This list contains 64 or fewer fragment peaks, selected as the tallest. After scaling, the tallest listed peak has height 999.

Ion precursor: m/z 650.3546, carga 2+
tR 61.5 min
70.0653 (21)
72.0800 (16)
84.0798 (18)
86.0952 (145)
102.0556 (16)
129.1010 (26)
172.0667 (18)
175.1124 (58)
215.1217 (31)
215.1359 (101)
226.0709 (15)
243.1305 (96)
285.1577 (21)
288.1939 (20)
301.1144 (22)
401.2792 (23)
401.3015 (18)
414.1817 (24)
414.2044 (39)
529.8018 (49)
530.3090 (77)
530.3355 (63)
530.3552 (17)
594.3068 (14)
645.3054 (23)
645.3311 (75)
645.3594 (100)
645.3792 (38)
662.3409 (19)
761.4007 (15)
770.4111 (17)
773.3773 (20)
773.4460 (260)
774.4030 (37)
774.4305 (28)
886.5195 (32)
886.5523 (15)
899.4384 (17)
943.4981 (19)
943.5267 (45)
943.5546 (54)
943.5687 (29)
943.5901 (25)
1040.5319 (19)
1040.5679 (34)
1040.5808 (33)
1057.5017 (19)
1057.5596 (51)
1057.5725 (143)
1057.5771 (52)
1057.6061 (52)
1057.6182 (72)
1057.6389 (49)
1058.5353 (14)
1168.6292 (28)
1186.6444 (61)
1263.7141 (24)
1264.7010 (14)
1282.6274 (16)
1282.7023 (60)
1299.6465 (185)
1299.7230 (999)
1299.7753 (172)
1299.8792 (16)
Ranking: {"LENGIKDELIR": "confident, 99%"}
Modifications: none; Elemental formula: C56H98N16O19; Mass error: -19.0 ppm; Intensity explained: 58%; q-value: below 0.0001; Measured neutral mass: 1298.695 Da
Peak labels: 84.0798 K-17 immonium | 86.0952 L/I immonium | 102.0556 E immonium | 175.1124 y1 | 215.1359 a2 | 243.1305 b2 | 285.1577 internal NGI | 288.1939 y2 | 301.1144 internal ENG | 401.2792 y3 | 414.2044 b4 | 530.3355 y4 | 645.3594 y5 | 770.4111 b7 | 773.4460 y6 | 886.5195 y7 | 899.4384 b8 | 943.5546 y8 | 1040.5679 y9-17 | 1057.6061 y9 | 1168.6292 y10-18 | 1186.6444 y10 | 1299.7230 precursor

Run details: The study characterizes membrane vesicles shed by Lactobacillus species and compares the protein content of purified vesicles with that of the producing cell pellets. Vesicles and pellets were harvested at 60 h from anaerobic MRS cultures in biological triplicate and analysed by shotgun proteomics. Conditions of this sample: organism: Lactobacillus reuteri; strain: ATCC 23272; material: cell pellet; time: 60 h growth; medium: MRS broth, anaerobic. Digestion enzyme: trypsin. What were the spectra measured on? TripleTOF 5600.